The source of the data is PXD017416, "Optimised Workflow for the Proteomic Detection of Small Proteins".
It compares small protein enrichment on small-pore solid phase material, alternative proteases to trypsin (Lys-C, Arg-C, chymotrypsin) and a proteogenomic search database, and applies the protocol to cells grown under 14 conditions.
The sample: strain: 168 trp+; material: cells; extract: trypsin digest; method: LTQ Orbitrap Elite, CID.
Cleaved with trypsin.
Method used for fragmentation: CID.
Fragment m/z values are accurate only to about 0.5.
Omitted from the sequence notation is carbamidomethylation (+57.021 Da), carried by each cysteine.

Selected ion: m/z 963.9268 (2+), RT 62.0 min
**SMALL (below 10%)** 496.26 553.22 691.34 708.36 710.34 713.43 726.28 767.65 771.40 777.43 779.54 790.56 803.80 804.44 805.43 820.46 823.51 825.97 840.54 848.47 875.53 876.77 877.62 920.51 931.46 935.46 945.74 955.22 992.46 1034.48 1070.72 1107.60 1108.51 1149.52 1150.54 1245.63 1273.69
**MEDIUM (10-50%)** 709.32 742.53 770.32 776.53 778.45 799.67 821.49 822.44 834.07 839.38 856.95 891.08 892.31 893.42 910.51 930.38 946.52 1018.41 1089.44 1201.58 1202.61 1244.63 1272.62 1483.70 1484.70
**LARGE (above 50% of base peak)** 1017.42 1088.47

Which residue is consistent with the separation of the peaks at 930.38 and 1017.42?
Observed difference: 87.04. Matching residue: serine (S). Residue mass: 87.03.

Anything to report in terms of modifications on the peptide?
No, none.

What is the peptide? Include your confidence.
TIDNPNAIASCGCGSSFR (99%)

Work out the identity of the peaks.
[(496.26, "y4"), (553.22, "y5"), (708.36, "b7-H2O"), (709.32, "b7-NH3"), (710.34, "b7-NH3 iso1"), (713.43, "y6"), (726.28, "b7"), (742.53, "y14^2"), (770.32, "y7"), (771.40, "y7 iso1"), (790.56, "y15-H2O^2"), (799.67, "y15^2"), (821.49, "b8-H2O"), (839.38, "b8"), (840.54, "b8 iso1"), (856.95, "y16^2"), (910.51, "b9"), (930.38, "y8"), (931.46, "y8 iso1"), (1017.42, "y9"), (1018.41, "y9 iso1"), (1088.47, "y10"), (1089.44, "y10 iso1"), (1201.58, "y11"), (1202.61, "y11 iso1"), (1272.62, "y12"), (1273.69, "y12 iso1"), (1483.70, "y14"), (1484.70, "y14 iso1")]

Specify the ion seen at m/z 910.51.
m/z 910.51 is due to b9, that is, the first 9 residues (TIDNPNAIA), charge 1+.